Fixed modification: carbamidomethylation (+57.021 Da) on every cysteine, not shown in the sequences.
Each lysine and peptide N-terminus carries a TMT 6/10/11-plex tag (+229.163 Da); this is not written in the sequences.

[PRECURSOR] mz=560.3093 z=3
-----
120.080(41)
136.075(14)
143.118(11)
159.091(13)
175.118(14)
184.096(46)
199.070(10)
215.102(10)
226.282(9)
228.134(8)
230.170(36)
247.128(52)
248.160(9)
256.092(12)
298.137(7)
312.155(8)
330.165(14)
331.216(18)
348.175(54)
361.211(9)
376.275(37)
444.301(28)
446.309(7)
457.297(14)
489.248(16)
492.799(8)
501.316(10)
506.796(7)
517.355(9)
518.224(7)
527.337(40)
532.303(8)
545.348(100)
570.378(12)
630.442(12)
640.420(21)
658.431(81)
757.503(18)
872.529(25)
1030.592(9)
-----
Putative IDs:
* LNLVGGMFDTVQR (good)
Modifications: only the fixed ones | Chemical formula: C71[13C]4H124N19[15N]O21S | Theoretical neutral mass: 1677.9075 Da | Share of listed intensity explained: 13% | Backbone bonds with an ion: 3 of 12 | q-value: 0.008 | Order not shown by the fragments: L1-N2, V4-Q12
Peak assignments:
-----
120.080(41) = Imm-F
136.075(14) = ?
143.118(11) = ?
159.091(13) = ?
175.118(14) = y1+
184.096(46) = ?
199.070(10) = ?
215.102(10) = ?
226.282(9) = ?
228.134(8) = ?
230.170(36) = cleaved tag
247.128(52) = ?
248.160(9) = ?
256.092(12) = ?
298.137(7) = ?
312.155(8) = ?
330.165(14) = ?
331.216(18) = ?
348.175(54) = ?
361.211(9) = ?
376.275(37) = ?
444.301(28) = ?
446.309(7) = ?
457.297(14) = b2+
489.248(16) = ?
492.799(8) = ?
501.316(10) = ?
506.796(7) = ?
517.355(9) = ?
518.224(7) = ?
527.337(40) = ?
532.303(8) = ?
545.348(100) = ?
570.378(12) = b3+
630.442(12) = ?
640.420(21) = ?
658.431(81) = ?
757.503(18) = ?
872.529(25) = ?
1030.592(9) = ?
-----

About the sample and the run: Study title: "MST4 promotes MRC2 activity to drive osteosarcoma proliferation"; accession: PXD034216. The sample was prepared from Homo sapiens. Sample conditions: strain: SaOS-2; material: osteosarcoma cells; tmt mix: MST4 overexpression and empty vector control, three replicates each. Proteins were proteolysed with trypsin. Run on Orbitrap Fusion, fragmented with HCD.